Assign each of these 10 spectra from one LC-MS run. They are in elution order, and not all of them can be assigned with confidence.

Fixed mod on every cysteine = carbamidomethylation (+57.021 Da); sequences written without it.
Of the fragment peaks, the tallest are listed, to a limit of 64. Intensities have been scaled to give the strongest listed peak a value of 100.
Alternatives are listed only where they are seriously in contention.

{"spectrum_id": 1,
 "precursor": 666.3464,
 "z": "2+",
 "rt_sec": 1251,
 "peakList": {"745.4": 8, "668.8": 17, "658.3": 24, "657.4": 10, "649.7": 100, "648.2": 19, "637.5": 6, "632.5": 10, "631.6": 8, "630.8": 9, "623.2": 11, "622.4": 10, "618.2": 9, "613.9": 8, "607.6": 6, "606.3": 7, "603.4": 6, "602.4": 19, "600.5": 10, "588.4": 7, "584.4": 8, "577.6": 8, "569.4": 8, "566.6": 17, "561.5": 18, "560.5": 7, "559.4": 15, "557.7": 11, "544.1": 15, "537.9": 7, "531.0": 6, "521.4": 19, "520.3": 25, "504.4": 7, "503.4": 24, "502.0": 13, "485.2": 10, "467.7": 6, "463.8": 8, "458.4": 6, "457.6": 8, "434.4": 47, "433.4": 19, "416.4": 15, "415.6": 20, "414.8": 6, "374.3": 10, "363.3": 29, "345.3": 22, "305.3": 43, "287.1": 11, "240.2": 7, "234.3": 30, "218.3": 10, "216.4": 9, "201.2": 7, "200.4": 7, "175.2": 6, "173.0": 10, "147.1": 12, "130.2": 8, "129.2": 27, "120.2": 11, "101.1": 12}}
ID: AEEKEADKAAAAK
Confidence in the match: fairly confident
Chemical formula: C55H94N16O22; Theoretical neutral mass: 1330.6729 Da
What each peak is:
129.2 → y1-H2O
147.1 → y1
173.0 → a2
218.3 → y2
502.0 → y10++
559.4 → y6
560.5 → y6 13C
569.4 → b5-H2O
630.8 → y12++
658.3 → b6
745.4 → y8

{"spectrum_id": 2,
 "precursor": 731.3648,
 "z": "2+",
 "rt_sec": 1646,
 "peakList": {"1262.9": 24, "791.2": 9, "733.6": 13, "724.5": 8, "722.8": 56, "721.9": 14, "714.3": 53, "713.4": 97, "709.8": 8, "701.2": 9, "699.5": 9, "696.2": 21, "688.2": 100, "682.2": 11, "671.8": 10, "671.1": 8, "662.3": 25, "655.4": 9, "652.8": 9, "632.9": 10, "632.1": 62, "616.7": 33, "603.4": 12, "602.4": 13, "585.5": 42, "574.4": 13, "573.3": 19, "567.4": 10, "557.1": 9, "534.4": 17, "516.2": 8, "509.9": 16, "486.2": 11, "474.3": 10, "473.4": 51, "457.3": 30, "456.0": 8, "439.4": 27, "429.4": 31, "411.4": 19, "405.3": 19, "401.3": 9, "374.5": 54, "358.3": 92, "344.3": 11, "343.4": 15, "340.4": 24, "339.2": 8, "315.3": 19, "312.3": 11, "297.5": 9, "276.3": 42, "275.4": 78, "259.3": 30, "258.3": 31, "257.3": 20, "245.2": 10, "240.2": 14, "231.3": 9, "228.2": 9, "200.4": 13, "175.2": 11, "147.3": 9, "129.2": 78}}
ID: AKDELNEKEETR
Confidence in the match: confident
Chemical formula: C59H100N18O25; Theoretical neutral mass: 1460.7107 Da
What each peak is:
175.2 → y1
200.4 → b2
315.3 → b3
405.3 → y3
509.9 → y8++
516.2 → y4-H2O
534.4 → y4
632.1 → y10++
662.3 → y5
696.2 → y11++
722.8 → precursor-H2O++

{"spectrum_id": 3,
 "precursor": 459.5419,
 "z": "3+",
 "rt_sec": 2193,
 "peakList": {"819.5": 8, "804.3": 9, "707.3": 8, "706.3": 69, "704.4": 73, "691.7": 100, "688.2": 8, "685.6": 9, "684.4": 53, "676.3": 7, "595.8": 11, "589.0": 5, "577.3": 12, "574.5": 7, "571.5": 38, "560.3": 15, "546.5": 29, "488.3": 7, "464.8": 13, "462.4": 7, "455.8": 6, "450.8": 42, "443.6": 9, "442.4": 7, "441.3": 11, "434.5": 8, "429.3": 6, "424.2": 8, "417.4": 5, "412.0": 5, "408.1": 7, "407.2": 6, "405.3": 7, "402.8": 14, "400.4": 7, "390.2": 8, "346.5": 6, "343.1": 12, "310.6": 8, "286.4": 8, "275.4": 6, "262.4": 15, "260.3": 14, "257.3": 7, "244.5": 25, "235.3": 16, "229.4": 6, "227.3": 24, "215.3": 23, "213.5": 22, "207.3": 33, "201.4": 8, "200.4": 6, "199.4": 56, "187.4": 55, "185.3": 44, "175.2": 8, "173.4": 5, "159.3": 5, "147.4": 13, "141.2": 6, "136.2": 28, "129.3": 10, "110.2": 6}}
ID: ADVYEDIHGDSR
Confidence in the match: confident
Chemical formula: C57H85N17O23; Theoretical neutral mass: 1375.6004 Da
What each peak is:
110.2 → H immonium
136.2 → Y immonium
159.3 → a2
175.2 → y1
187.4 → b2
262.4 → y2
343.1 → y6++
400.4 → y7++
417.4 → y4-NH3
434.5 → y4
464.8 → y8++
546.5 → y9++
560.3 → b5-H2O
571.5 → y5
595.8 → y10++
684.4 → y6

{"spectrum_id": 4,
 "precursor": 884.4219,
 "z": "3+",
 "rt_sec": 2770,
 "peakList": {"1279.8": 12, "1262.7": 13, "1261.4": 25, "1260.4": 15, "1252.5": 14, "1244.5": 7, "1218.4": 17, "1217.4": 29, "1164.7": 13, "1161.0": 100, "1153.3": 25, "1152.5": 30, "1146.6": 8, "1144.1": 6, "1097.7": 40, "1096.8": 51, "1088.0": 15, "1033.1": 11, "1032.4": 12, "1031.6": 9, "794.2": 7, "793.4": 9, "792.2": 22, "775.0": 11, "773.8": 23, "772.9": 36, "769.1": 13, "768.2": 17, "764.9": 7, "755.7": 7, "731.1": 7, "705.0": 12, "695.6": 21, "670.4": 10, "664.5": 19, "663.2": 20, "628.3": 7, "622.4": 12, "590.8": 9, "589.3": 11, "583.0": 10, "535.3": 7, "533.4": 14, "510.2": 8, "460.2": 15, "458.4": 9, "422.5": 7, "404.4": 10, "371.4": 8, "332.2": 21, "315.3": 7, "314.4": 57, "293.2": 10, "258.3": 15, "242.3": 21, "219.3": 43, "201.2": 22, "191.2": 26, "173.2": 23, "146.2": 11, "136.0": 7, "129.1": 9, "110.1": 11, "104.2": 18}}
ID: MSIQEYELIHQDKEDESCLRK
Confidence in the match: confident
Chemical formula: C111H179N31O40S2; Theoretical neutral mass: 2650.2367 Da
What each peak is:
110.1 → H immonium
129.1 → y1-H2O
136.0 → Y immonium
201.2 → b2-H2O
219.3 → b2
332.2 → b3 or y5++
460.2 → b4
583.0 → y9++
589.3 → b5
663.2 → y5
772.9 → y12++
792.2 → y6
793.4 → y6 13C
1032.4 → y16++
1096.8 → y17++
1146.6 → y9-H2O
1161.0 → y18++
1164.7 → y9
1217.4 → y19++
1244.5 → b10
1260.4 → y20++

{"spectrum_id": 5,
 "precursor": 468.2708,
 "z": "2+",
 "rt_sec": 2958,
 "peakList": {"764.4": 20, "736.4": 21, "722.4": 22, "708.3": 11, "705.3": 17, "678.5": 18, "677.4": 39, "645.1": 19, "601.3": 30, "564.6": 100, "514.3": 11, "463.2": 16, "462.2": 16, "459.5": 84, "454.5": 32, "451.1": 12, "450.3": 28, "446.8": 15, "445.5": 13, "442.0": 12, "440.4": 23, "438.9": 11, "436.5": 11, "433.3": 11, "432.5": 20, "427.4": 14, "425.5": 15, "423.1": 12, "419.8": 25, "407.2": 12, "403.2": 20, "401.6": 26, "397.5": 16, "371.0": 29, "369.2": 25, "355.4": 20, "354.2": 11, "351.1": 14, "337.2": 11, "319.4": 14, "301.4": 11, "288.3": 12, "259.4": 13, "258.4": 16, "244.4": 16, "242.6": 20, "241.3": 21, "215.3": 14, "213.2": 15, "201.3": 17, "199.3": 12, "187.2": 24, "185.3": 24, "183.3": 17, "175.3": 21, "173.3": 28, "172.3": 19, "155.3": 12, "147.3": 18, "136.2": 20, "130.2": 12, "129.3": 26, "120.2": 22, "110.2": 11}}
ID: NGSIYILR
Confidence in the match: confident
Chemical formula: C42H70N12O12; Theoretical neutral mass: 934.5236 Da
What each peak is:
136.2 → Y immonium
155.3 → b2-NH3
172.3 → b2
175.3 → y1
241.3 → b3-H2O
288.3 → y2
401.6 → y3
459.5 → precursor-H2O++
564.6 → y4
677.4 → y5
678.5 → y5 13C

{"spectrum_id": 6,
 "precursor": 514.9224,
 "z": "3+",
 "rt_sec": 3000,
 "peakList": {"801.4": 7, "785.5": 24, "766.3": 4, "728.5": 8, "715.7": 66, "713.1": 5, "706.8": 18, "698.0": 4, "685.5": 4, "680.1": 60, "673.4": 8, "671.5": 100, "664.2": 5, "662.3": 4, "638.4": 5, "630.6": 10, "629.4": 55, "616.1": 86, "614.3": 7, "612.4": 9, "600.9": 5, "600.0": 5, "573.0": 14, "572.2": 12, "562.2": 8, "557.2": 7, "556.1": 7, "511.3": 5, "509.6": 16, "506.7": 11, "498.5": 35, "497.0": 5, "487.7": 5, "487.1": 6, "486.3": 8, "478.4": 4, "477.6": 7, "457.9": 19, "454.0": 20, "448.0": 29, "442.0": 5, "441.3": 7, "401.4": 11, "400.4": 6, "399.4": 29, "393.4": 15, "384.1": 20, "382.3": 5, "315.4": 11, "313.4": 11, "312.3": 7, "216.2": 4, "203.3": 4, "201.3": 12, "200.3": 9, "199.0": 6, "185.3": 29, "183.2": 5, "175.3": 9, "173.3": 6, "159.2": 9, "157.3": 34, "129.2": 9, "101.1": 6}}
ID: SSEPLDVGSRNPER
Confidence in the match: tentative
What each peak is:
157.3 → y1-H2O or b2-H2O
175.3 → y1
201.3 → y3++ or b4++
315.4 → b6++
393.4 → b8++
399.4 → y7-H2O++
401.4 → y3
457.9 → y8++
572.2 → y10++ or b11++
629.4 → b6
671.5 → y5
728.5 → b7 or y13++
785.5 → b8

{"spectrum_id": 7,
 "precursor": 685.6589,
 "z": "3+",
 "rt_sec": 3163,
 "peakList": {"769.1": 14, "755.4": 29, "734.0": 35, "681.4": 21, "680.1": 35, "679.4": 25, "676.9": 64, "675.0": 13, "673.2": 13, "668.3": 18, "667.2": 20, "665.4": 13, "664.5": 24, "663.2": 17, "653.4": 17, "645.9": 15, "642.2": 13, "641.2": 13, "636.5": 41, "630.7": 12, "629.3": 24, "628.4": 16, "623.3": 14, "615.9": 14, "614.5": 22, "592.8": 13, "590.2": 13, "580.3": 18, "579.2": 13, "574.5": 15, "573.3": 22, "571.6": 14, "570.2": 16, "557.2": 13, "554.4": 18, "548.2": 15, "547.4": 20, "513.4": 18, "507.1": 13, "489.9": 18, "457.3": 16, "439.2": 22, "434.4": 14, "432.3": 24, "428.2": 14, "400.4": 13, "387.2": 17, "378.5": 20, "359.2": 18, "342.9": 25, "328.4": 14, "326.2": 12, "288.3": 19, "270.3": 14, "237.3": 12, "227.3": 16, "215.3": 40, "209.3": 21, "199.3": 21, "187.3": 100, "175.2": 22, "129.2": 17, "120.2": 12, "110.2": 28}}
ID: TIIMSTHHMDEADLLGDR
Confidence in the match: fairly confident
Chemical formula: C85H139N25O30S2; Theoretical neutral mass: 2053.9561 Da
What each peak is:
110.2 → H immonium
175.2 → y1
187.3 → a2
215.3 → b2
328.4 → b3
573.3 → y5
636.5 → y11++
680.1 → precursor-H2O+++
755.4 → y13++

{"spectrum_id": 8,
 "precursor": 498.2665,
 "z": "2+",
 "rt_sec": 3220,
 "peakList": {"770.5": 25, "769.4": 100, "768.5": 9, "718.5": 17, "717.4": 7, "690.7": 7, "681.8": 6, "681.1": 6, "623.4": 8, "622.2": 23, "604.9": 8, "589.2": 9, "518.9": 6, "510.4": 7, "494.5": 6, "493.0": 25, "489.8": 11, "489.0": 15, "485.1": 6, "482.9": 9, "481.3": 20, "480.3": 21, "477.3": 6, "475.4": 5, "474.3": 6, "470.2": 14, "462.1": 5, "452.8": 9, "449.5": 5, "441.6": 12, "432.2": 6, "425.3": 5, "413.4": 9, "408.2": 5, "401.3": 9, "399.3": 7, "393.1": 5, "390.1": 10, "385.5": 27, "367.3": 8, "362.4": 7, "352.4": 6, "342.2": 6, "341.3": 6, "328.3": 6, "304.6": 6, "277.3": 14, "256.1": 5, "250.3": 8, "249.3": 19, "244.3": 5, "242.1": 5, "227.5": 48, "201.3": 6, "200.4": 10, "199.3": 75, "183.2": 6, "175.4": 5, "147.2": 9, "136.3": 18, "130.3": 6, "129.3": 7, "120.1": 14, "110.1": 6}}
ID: LLFEMQSK
Confidence in the match: confident
Chemical formula: C45H74N10O13S; Theoretical neutral mass: 994.5158 Da
What each peak is:
120.1 → F immonium
147.2 → y1
199.3 → a2
227.5 → b2
362.4 → y3
385.5 → y6++
622.2 → y5
623.4 → y5 13C
769.4 → y6
770.5 → y6 13C

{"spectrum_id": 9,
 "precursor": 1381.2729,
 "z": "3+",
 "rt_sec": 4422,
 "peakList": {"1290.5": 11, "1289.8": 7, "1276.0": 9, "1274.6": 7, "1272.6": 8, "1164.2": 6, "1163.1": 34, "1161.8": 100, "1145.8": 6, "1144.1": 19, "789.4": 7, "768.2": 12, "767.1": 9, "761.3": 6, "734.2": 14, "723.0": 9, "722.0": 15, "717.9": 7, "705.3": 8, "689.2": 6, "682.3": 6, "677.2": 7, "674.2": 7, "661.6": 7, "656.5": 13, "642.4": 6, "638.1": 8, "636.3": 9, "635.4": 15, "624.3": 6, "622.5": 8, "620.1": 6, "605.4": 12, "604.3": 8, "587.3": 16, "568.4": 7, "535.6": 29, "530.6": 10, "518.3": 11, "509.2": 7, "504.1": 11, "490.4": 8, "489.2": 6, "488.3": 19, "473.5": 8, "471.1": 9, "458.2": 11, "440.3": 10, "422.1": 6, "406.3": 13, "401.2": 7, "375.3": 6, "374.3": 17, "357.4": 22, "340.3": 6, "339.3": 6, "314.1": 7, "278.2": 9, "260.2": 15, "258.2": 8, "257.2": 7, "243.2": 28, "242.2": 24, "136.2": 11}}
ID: YNQESYGSSGGYSQQANLGPTSDEFGQQPSGPTSFNNQI
Confidence in the match: fairly confident
Chemical formula: C176H253N49O68; Theoretical neutral mass: 4140.7846 Da
What each peak is:
136.2 → Y immonium
242.2 → y2-H2O
243.2 → y2-NH3
260.2 → y2
278.2 → b2
374.3 → y3
375.3 → y3 13C
406.3 → b3
488.3 → y4
489.2 → y4 13C
518.3 → b4-NH3
604.3 → b5-H2O
635.4 → y5
705.3 → y6-NH3
1161.8 → y11
1272.6 → y12-NH3
1289.8 → y12

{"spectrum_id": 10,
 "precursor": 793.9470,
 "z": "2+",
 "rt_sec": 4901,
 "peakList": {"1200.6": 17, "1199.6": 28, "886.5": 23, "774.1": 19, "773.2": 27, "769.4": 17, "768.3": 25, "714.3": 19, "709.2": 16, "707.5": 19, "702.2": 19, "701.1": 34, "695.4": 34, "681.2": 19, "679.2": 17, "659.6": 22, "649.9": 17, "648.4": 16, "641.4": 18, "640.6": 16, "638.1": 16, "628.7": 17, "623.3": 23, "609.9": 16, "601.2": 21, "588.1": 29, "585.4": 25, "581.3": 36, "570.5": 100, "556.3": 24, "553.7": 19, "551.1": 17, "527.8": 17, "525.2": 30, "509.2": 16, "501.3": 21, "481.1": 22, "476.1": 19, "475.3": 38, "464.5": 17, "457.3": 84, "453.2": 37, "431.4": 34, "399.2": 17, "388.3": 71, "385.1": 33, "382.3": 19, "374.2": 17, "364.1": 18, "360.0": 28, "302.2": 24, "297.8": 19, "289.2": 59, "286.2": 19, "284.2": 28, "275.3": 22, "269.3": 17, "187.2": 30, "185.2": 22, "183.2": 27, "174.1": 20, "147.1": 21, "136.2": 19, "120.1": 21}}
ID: [Acetyl]-MDVSLLLNVEGVKK
Confidence in the match: confident
Chemical formula: C70H123N17O22S; Theoretical neutral mass: 1585.8749 Da
What each peak is:
147.1 → y1
174.1 → b1
275.3 → y2
289.2 → b2
360.0 → a3
374.2 → y3
388.3 → b3
431.4 → y4
457.3 → b4-H2O
475.3 → b4
588.1 → b5
649.9 → y12++
659.6 → y6
701.1 → b6
702.2 → b6 13C
707.5 → y13++
773.2 → y7
886.5 → y8
1199.6 → y11
1200.6 → y11 13C

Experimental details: The sample comes from Mus musculus. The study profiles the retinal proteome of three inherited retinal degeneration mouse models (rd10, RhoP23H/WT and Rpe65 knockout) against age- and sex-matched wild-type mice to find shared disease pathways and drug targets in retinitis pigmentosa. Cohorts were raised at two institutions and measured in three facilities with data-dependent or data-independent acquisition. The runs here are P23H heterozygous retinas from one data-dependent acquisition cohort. Retinas lysed in 8 M urea buffer with sonication, FASP digestion (DTT/iodoacetamide, trypsin), C18 desalting; label-free LC-MS/MS on Orbitrap Fusion Lumos in data-dependent acquisition mode, MaxQuant/MaxLFQ quantification. Experimental condition: material: retina; genotype: RhoP23H/WT heterozygous; health: retinitis pigmentosa model (autosomal dominant). Protease used: trypsin. The mass spectrometer used was Orbitrap Fusion Lumos, with HCD as the fragmentation method. Fragment masses are of low resolution, good to about 0.5 m/z.